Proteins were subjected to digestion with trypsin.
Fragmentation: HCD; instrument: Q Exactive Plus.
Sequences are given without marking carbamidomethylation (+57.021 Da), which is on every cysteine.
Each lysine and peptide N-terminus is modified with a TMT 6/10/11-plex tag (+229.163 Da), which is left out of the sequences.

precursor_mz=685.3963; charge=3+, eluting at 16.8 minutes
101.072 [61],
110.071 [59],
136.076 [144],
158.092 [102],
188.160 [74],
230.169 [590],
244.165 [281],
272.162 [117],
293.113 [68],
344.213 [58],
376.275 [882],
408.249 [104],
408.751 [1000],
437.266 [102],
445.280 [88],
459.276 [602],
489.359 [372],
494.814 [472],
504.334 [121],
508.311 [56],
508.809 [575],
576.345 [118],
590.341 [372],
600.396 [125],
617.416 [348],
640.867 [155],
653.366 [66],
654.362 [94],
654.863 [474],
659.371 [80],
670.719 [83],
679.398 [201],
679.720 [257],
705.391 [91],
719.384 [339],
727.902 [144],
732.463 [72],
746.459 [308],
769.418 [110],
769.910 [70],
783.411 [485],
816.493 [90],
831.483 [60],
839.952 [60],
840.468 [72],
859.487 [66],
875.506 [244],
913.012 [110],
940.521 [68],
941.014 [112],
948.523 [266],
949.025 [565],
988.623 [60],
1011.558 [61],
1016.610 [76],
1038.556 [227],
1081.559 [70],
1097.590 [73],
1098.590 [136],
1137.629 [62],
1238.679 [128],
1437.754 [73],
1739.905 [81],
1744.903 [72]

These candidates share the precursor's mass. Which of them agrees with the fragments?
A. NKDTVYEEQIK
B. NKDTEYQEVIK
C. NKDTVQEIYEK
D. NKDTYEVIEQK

Answer: A
Matched b and y ions per candidate: 20 for A, 10 for B, 11 for C and 11 for D.

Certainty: confident
Peak labels: y1 at 376.275, y2 at 489.359, y3 at 617.416, y4 at 746.459, y5 at 875.506, y6 at 1038.556, y7 at 1137.629, y8 at 1238.679, b1 at 344.213, b3 at 816.493, b3++ at 408.751, b4++ at 459.276, b5 at 1016.610, b5++ at 508.809, b6++ at 590.341, b7++ at 654.863, b8 at 1437.754, b8++ at 719.384, b9++ at 783.411, b10++ at 839.952, y3-NH3 at 600.396, p-NH3+++ at 679.720, YE internal at 293.113, immonium Q at 101.072, immonium Y at 136.076, tag ion at 230.169